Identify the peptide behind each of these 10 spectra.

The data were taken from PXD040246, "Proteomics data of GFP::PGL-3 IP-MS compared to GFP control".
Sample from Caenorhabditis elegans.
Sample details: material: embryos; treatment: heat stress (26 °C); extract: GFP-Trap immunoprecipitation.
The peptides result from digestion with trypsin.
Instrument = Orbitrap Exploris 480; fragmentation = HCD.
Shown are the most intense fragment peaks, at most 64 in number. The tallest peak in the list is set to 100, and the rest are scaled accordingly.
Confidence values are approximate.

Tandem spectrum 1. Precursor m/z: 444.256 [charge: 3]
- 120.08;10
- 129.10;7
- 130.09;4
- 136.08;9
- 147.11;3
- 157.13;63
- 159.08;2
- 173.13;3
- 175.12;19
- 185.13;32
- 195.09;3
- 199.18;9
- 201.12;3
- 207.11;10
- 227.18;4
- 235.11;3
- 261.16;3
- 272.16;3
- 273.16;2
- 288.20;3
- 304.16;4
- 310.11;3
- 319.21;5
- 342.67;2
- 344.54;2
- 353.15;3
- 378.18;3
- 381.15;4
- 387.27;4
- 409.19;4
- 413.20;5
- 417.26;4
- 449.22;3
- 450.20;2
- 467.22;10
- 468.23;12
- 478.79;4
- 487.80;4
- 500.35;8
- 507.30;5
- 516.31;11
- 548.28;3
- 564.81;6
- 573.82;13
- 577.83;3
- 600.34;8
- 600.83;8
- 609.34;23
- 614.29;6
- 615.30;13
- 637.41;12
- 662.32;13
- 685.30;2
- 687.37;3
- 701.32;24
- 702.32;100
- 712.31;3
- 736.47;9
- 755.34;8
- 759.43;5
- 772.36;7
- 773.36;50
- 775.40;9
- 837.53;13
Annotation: a2 157.13, y1 175.12, b2 185.13, a3 272.16, y2 288.20, internal DGH 310.11, y5(2+) 319.21, y3 387.27, y8-H2O(2+) 478.79, y8(2+) 487.80, y4 500.35, y9-H2O(2+) 507.30, y9(2+) 516.31, y10-H2O(2+) 564.81, y10(2+) 573.82, y11-H2O(2+) 600.34, y11-H2O(2+)+i 600.83, y11(2+) 609.34, y5 637.41, y6 736.47, y7 837.53
Peptide call: IADGHTVHLVIR
Confidence: firm
Formula: C59H99N19O16
Calculated monoisotopic mass: 1329.7517 Da
Cleavages seen: 11 of 11
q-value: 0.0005
Precursor neutral mass: 1329.746 Da

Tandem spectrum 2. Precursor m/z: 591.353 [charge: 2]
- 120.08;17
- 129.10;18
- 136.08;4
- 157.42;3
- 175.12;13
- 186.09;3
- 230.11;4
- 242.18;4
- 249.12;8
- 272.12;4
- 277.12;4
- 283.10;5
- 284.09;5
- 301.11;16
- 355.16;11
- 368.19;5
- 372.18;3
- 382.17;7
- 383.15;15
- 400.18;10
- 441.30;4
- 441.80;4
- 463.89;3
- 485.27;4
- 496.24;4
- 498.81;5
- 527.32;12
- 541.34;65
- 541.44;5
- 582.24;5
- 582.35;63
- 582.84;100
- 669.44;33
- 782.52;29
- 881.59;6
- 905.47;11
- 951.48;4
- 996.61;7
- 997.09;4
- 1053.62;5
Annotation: y1 175.12, b2 186.09, internal IK 242.18, internal GDV 272.12, b3-H2O 283.10, b3-NH3 284.09, b3 301.11, a4 372.18, b4-H2O 382.17, b4-NH3 383.15, b4 400.18, y8(2+) 441.30, y8(2+)+i 441.80, b5-NH3 496.24, y9(2+) 498.81, y10(2+) 527.32, y5 541.34, precursor-H2O(2+) 582.35, precursor-NH3(2+) 582.84, y6 669.44, y7 782.52, y8 881.59, y9 996.61
Peptide call: QGDVIKPGVIR
Confidence: firm
Formula: C52H92N16O15
Calculated monoisotopic mass: 1180.6928 Da
Cleavages seen: 7 of 10
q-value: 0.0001
Protein's organism: Caenorhabditis elegans
Precursor neutral mass: 1180.691 Da

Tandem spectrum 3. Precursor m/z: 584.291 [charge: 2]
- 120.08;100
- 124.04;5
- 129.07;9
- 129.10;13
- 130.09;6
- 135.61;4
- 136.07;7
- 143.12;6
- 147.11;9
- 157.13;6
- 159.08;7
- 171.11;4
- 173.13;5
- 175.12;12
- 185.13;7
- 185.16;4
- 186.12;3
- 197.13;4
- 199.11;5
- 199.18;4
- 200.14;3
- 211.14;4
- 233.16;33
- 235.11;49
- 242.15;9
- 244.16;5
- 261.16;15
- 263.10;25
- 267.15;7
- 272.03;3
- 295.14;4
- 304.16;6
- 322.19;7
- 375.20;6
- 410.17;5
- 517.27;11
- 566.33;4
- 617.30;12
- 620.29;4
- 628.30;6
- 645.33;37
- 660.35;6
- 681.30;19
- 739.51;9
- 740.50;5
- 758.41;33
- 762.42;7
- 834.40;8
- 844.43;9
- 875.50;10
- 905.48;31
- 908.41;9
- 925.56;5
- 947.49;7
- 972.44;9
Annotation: immonium F 120.08, y1 175.12, internal FL-CO 233.16, a2 235.11, internal LQ 242.15, internal FL 261.16, b2 263.10, internal FF-CO 267.15, internal FF 295.14, y2 304.16, b3 410.17, y4 517.27, y5-NH3 628.30, y5 645.33, y6 758.41, y7 905.48
Peptide call: DFFLQNVER
Confidence: firm
Formula: C53H78N14O16
Calculated monoisotopic mass: 1166.5720 Da
Cleavages seen: 6 of 8
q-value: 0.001
Protein's organism: Caenorhabditis elegans
Precursor neutral mass: 1166.567 Da

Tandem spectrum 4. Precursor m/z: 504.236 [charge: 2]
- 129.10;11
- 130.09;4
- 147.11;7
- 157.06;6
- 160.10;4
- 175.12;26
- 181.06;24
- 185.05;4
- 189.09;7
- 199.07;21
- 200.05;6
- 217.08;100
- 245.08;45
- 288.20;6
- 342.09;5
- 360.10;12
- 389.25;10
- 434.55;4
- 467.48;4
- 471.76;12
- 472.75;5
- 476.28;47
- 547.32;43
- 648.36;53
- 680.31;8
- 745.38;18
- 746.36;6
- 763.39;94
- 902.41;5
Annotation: y1 175.12, internal ST 189.09, a2 217.08, b2 245.08, y2 288.20, b3-H2O 342.09, b3 360.10, y3 389.25, y4 476.28, y5 547.32, y6 648.36, y7-H2O 745.38, y7-NH3 746.36, y7 763.39
Peptide call: DEDTASTIR
Confidence: firm
Formula: C39H66N12O19
Calculated monoisotopic mass: 1006.4567 Da
Cleavages seen: 7 of 8
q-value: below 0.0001
Protein's organism: Caenorhabditis elegans
Precursor neutral mass: 1006.457 Da

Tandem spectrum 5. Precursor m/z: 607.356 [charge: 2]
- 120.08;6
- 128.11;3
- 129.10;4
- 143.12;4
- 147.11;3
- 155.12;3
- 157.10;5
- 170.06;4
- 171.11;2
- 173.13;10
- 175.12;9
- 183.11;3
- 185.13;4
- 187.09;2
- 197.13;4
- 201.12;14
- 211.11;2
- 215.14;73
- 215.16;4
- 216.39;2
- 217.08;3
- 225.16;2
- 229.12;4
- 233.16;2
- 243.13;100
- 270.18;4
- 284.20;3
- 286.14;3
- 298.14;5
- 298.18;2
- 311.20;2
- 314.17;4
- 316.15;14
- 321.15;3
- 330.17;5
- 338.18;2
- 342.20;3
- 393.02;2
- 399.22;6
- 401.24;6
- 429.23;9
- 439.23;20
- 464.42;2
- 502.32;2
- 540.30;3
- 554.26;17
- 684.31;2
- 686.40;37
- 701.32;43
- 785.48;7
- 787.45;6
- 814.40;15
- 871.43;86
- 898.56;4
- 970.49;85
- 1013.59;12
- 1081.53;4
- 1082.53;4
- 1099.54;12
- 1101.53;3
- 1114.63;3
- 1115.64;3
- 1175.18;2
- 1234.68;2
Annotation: y1-H2O 129.10, y1 147.11, a2 173.13, b2-H2O 183.11, b2 201.12, b3-H2O 298.14, b3 316.15, a4 401.24, b4 429.23, y4 502.32, y6 686.40, y7 785.48, y8 898.56, y9 1013.59, y10 1114.63
Peptide call: VTDLVPSLLEK
Confidence: firm
Formula: C55H96N12O18
Calculated monoisotopic mass: 1212.6966 Da
Cleavages seen: 7 of 10
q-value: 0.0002
Protein's organism: Caenorhabditis elegans
Precursor neutral mass: 1212.697 Da

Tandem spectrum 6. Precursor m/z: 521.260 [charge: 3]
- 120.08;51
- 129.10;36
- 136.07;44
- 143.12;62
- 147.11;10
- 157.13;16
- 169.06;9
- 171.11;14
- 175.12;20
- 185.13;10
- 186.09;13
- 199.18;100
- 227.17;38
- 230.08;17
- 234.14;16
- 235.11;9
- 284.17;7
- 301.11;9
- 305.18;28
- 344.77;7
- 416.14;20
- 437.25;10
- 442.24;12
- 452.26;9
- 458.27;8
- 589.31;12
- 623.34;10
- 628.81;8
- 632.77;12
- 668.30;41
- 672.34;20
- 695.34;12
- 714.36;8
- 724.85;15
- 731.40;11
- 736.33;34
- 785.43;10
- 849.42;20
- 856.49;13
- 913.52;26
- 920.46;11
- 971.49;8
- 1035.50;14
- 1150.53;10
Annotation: immonium F 120.08, y1-H2O 129.10, y1 147.11, internal LA-CO 157.13, internal LA 185.13, internal AN 186.09, a2 199.18, b2 227.17, internal ND 230.08, y2 234.14, internal AND 301.11, y3 305.18, internal ANDD 416.14, y4 442.24, y5 589.31, y11(2+) 632.77, y12(2+) 668.30, y6-CH4SO 672.34, b7-H2O 695.34, y13(2+) 724.85, y6 736.33, y7-CH4SO 785.43, y7 849.42, y8 920.46, y9-CH4SO 971.49, y9 1035.50, y10 1150.53
Peptide call: LLANDDAIM(+15.99)FHASK
Confidence: firm
Formula: C68H108N18O22S
Calculated monoisotopic mass: 1560.7606 Da
Cleavages seen: 13 of 13
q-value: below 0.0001
Protein's organism: Caenorhabditis elegans
Precursor neutral mass: 1560.758 Da

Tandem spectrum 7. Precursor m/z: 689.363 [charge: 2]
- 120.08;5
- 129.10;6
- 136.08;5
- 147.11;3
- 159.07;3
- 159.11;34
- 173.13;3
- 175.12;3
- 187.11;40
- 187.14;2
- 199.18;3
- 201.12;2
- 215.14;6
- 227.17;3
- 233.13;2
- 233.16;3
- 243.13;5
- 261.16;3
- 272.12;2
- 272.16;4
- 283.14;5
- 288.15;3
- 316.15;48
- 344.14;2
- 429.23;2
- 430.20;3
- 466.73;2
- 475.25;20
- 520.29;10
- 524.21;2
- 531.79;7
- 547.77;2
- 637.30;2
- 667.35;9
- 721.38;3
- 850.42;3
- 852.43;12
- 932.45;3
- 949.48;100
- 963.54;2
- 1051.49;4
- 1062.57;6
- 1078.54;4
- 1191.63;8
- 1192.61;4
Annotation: immonium F 120.08, a2 159.11, y1 175.12, b2 187.11, internal EL-CO 215.14, internal EL 243.13, internal PGQ 283.14, a3 288.15, b3 316.15, b4 429.23, internal PGQF 430.20, y8-NH3(2+) 466.73, y8(2+) 475.25, y4 520.29, y9(2+) 531.79, y5 667.35, y7 852.43, y8-NH3 932.45, y8 949.48, y9 1062.57
Peptide call: SVELPGQFPFTR
Confidence: firm
Formula: C64H96N16O18
Calculated monoisotopic mass: 1376.7089 Da
Cleavages seen: 7 of 11
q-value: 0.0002
Protein's organism: Caenorhabditis elegans
Precursor neutral mass: 1376.711 Da

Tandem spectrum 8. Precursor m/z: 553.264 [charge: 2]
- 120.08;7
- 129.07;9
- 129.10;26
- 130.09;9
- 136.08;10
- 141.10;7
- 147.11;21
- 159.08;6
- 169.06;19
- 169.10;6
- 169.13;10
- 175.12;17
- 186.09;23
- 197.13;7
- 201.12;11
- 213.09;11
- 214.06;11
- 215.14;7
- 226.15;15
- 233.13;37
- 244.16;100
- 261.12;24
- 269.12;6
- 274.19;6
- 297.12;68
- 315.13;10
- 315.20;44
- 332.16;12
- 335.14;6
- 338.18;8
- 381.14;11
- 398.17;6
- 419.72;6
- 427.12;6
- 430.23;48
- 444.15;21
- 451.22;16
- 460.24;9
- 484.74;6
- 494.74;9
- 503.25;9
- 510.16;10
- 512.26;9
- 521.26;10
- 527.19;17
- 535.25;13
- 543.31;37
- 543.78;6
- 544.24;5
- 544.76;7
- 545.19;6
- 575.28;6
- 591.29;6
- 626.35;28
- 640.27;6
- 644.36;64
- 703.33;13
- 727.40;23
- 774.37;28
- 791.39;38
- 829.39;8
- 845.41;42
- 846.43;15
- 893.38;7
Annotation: y1-H2O 129.10, y1-NH3 130.09, internal AP-CO 141.10, y1 147.11, a2 159.08, b2-H2O 169.06, internal AP 169.10, internal GQ 186.09, internal TI-H2O 197.13, internal TI 215.14, y2-H2O 226.15, y2 244.16, b3-H2O 297.12, b3 315.13, y3 315.20, b4-CH4SO 398.17, y4 430.23, b4-H2O 444.15, y8-H2O(2+) 451.22, precursor-CH4SO(2+) 521.26, y5 543.31, b5-H2O 545.19, y6-H2O 626.35, y6 644.36, y7-CH4SO 727.40, y7-NH3 774.37, y7 791.39
Peptide call: EGQM(+15.99)TIDAPK
Confidence: firm
Formula: C45H76N12O18S
Calculated monoisotopic mass: 1104.5121 Da
Cleavages seen: 7 of 9
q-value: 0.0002
Protein's organism: Caenorhabditis elegans
Precursor neutral mass: 1104.513 Da

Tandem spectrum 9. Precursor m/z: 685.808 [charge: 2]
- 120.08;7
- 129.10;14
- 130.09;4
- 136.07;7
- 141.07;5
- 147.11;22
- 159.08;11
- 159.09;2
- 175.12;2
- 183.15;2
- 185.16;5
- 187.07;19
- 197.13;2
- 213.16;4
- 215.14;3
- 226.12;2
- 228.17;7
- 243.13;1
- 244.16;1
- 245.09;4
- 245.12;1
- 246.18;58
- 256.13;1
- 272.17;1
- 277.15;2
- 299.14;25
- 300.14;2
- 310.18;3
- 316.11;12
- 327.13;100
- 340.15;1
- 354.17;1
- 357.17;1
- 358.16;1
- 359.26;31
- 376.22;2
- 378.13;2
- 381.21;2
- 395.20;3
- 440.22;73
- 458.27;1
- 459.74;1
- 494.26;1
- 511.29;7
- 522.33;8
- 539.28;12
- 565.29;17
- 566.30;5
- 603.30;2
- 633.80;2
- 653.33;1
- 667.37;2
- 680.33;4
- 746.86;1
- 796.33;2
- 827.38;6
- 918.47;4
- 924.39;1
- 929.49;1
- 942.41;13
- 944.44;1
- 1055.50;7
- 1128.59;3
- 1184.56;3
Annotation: immonium F 120.08, y1-H2O 129.10, y1-NH3 130.09, immonium Y 136.07, y1 147.11, a2 159.08, b2 187.07, internal PSA 256.13, y2 310.18, b3 316.11, internal ELD-H2O 340.15, internal ELD 358.16, internal DFD 378.13, y3 381.21, y5 565.29, y6 680.33, y7 827.38, y8 942.41, y9 1055.50
Peptide call: GEELDFDPSAYK
Confidence: firm
Formula: C61H87N13O23
Calculated monoisotopic mass: 1369.6038 Da
Cleavages seen: 9 of 11
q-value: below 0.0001
Protein's organism: Caenorhabditis elegans
Precursor neutral mass: 1369.601 Da

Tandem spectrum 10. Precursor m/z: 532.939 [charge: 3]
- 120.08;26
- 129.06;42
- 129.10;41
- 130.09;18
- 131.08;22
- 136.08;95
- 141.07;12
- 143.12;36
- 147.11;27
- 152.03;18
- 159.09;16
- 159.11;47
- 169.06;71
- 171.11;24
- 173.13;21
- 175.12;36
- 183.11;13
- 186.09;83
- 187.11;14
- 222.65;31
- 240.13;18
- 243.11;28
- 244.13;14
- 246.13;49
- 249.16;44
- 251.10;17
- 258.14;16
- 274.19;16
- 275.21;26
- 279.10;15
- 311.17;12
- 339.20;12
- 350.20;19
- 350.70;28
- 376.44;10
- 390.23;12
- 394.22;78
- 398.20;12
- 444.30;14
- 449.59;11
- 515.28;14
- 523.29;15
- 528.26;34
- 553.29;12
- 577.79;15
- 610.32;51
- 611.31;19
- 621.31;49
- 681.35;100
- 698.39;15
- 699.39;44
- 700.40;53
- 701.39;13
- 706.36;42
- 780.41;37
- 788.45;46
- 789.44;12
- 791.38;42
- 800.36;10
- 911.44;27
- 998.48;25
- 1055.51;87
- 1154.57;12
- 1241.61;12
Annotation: internal AG 129.06, y1-H2O 129.10, y1-NH3 130.09, immonium Y 136.08, internal GL-CO 143.12, y1 147.11, b2-NH3 169.06, internal GL 171.11, b2 186.09, y3-NH3(2+) 187.11, internal GLS-H2O 240.13, b3 243.11, internal DK 244.13, internal YD-CO 251.10, internal GLS 258.14, y2 275.21, internal YD 279.10, y3 390.23, y10(2+) 528.26, y4 553.29, y11(2+) 577.79, y5 610.32, y12(2+) 621.31, y6 681.35, y14(2+) 706.36, y7 780.41, b9-NH3 800.36, y8 911.44, y9 998.48, y10 1055.51, y11 1154.57, y12 1241.61
Peptide call: GQGLSVGSMVAGYDKK
Confidence: firm
Formula: C68H113N19O23S
Calculated monoisotopic mass: 1595.7977 Da
Cleavages seen: 14 of 15
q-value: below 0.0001
Protein's organism: Caenorhabditis elegans
Precursor neutral mass: 1595.795 Da